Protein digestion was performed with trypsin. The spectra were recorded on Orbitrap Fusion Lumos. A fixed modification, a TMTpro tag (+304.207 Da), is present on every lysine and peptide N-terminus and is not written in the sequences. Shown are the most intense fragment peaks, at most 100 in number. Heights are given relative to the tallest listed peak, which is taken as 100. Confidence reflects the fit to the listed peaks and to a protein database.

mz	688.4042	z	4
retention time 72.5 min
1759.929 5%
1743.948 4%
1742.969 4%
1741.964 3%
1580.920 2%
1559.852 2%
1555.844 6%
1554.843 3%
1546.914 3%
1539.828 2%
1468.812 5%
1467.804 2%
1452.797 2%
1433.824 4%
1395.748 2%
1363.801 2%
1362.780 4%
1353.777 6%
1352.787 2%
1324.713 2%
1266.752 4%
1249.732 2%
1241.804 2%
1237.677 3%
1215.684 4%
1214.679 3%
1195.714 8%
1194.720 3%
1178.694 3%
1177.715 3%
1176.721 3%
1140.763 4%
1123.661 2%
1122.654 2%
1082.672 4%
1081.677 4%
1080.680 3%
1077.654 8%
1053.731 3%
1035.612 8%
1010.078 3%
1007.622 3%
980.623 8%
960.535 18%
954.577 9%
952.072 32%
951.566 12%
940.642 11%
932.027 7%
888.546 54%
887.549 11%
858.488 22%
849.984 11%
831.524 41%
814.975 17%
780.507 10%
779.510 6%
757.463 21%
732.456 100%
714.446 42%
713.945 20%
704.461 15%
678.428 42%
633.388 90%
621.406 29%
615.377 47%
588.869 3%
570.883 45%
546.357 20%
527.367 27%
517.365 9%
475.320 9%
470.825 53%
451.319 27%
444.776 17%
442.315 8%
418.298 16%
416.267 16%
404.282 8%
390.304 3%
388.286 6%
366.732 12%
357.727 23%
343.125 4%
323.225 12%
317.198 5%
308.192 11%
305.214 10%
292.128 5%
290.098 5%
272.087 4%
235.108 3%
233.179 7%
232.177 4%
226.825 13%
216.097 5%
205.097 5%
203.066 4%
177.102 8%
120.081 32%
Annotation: 120.081 F immonium, 177.102 internal GF-CO, 203.066 internal SD, 205.097 internal GF, 216.097 internal NT, 235.108 internal FS, 272.087 internal SDS-H2O, 290.098 internal SDS, 292.128 internal GFS, 305.214 intact tag, 390.304 a1, 418.298 b1, 442.315 y2^2+, 451.319 y1, 470.825 y3^2+, 475.320 b2, 527.367 y4^2+, 546.357 b3, 570.883 y5^2+, 615.377 b4-H2O, 621.406 y6^2+, 633.388 b4, 678.428 y7^2+, 704.461 a5, 713.945 y8^2+, 714.446 b5-H2O, 732.456 b5, 757.463 y9^2+, 814.975 y10^2+, 831.524 b6, 849.984 y11-NH3^2+, 858.488 y11^2+, 888.546 b7, 932.027 y12^2+, 940.642 y3, 960.535 y13^2+, 1007.622 a8, 1010.078 y14^2+, 1035.612 b8, 1053.731 y4, 1122.654 b9, 1123.661 b9 M+1, 1140.763 y5, 1237.677 b10, 1241.804 y6, 1324.713 b11, 1395.748 b12
Best match: LGASVVGFSDSANTSLGKK (prob. 99%)
Modifications: only the fixed ones; Chemical formula: C103[13C]21H207N25[15N]6O37; Calculated monoisotopic mass: 2749.5796 Da; Mass error: +2.9 ppm; Cleavages seen: 18 of 18; Observed mass: 2749.588 Da